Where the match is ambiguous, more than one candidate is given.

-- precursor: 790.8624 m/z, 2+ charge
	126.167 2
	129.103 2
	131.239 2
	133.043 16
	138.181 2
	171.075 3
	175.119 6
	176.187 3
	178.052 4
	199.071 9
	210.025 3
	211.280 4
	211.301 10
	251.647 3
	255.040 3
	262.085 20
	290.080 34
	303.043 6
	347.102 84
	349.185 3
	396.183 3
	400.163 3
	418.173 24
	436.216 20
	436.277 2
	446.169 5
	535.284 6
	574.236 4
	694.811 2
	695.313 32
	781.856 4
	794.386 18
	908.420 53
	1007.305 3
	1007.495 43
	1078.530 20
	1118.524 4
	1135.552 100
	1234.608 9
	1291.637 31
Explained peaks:
ion	m/z
y1 +R	175.119
y3 +SS	349.185
y4 +S	436.216
y5 +V	535.284
y6 +C(cam)	695.313
y7 +V	794.386
y8 +N	908.420
y9 +V	1007.495
y10 +A	1078.530
y11 +G	1135.552
y12 +V	1234.608
y13 +G	1291.637
b2 +C(cam)E	290.080
b3 +G	347.102
b4 +V	446.169
b6 +GA	574.236
y11-NH3	1118.524
a1	133.043
a2	262.085
a4	418.173
precursor-H2O²⁺	781.856
Proposed sequence: C(cam)EGVGAVNVC(cam)VSSSR - 99%
Calculated mass: 1579.7083 Da
Matched intensity: 89%
Cleavages seen: 12 of 14
Cleavage: one end was not made by the enzyme
Order not fixed by the main ion series: C1-E2

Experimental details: The sample: organism: soil microbial community; material: topsoil (0-10 cm, composite); extract: SDS boiling extraction, in-gel tryptic digest. Protein cleavage by trypsin. Instrument = Q Exactive; fragmentation = HCD.